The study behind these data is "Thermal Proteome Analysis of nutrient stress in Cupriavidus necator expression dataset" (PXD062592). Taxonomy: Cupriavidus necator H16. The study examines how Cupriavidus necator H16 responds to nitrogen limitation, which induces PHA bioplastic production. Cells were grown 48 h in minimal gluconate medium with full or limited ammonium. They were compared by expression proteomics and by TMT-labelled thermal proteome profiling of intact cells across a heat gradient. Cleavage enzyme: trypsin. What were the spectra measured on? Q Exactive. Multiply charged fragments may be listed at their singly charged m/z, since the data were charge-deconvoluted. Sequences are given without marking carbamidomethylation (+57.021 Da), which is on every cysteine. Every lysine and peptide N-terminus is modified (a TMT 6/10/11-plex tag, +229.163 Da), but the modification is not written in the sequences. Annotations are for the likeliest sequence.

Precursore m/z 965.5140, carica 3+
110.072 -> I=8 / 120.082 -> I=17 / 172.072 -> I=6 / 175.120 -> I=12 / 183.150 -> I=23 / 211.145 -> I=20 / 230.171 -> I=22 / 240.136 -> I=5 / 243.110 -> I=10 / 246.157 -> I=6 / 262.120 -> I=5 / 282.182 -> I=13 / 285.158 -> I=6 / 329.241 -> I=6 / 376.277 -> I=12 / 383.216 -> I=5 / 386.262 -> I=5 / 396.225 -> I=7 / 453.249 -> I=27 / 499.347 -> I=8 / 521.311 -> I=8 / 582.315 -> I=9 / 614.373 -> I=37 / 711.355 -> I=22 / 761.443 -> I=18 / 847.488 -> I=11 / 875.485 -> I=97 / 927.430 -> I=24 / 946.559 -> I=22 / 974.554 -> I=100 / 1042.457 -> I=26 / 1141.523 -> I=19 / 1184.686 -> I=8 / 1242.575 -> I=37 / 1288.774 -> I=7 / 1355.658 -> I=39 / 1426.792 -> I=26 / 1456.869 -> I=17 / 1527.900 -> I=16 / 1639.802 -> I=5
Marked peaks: 175.12: y1, 246.16: y2, 383.22: y3, 582.32: y5, 711.36: y6, 927.43: y8, 1042.46: y9, 1141.52: y10, 1242.58: y11, 1355.66: y12, 1639.80: y15, 329.24: b1, 386.26: b2, 499.35: b3, 614.37: b4, 761.44: b5, 875.49: b6, 974.55: b7, 1184.69: b9, 1426.79: b12, 847.49: a6, 946.56: a7, 172.07: int NG, 183.15: int PI-CO, 211.15: int PI, 243.11: int ANG, 262.12: int FN, 282.18: int PIA, 285.16: int NGI, 396.23: int PIAN, 453.25: int PIANG, 110.07: imm. H, 120.08: imm. F, 230.17: tag ion
Hits: {"VGLDFNVPIANGILTVDTDEQAHAR": "99%"}
Modifications: only the fixed ones | Molecular formula: C124[13C]4H205N34[15N]O41 | Mass error: +2.2 ppm | Intensity explained: 91% | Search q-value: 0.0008 | Species: Cupriavidus necator